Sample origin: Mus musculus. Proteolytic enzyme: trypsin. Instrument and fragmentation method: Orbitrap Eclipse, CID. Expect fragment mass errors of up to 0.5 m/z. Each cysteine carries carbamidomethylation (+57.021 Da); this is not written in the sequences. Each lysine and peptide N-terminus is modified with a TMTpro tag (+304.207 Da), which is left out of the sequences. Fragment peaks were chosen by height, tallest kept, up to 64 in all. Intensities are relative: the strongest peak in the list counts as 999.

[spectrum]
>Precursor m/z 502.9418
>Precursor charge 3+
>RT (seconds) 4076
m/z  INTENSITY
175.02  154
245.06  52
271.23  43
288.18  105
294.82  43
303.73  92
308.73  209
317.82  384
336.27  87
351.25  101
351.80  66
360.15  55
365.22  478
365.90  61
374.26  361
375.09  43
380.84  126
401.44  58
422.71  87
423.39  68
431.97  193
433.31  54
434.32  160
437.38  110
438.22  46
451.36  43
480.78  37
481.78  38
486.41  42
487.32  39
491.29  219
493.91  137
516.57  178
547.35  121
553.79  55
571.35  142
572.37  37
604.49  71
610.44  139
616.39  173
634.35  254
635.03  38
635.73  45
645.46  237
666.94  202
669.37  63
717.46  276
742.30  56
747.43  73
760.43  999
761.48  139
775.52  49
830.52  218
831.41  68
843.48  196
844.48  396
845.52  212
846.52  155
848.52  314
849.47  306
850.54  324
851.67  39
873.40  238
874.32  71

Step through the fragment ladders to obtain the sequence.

Given a precursor m/z of 502.9418 and a charge of 3+, the neutral mass equals 1505.804 Da.

From a start of water plus a proton (19.018), the y ions read from the C-terminal end:
y1 175.02: +156.00 = R
y2 288.18: +113.16 = L/I
y3 401.44: +113.26 = L/I
y4 516.57: +115.13 = D
y5 645.46: +128.89 = E
y6 760.43: +114.97 = D
y7 873.40: +112.97 = L/I
Remainder from the last y ion to MH+: 633.41 = an unresolved gap

In the b series, reading runs from the N-terminus and begins at a proton (1.007):
b1 433.31: +432.30 = Q with the terminal +304.21
b2 547.35: +114.04 = N
b3 634.35: +87.00 = S
b4 747.43: +113.08 = L/I

QNSLDEDLIR, calculated mass 1505.801 Da, is the peptide that was matched. Caveat: nothing in these steps tells L from I.

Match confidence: 99%
What each peak is:
ion	m/z
y1	175.02
y2-NH3	271.23
y2	288.18
b3²⁺	317.82
b4²⁺	374.26
y6²⁺	380.84
y3	401.44
b5-H2O²⁺	422.71
b5²⁺	431.97
b1	433.31
y7²⁺	437.38
y8²⁺	480.78
y4	516.57
b2	547.35
b7²⁺	553.79
b8²⁺	610.44
b3-H2O	616.39
b3	634.35
y5	645.46
b9²⁺	666.94
b4	747.43
y6	760.43
y6 iso1	761.48
b5-H2O	844.48
b5-H2O iso1	845.52
y7	873.40
y7 iso1	874.32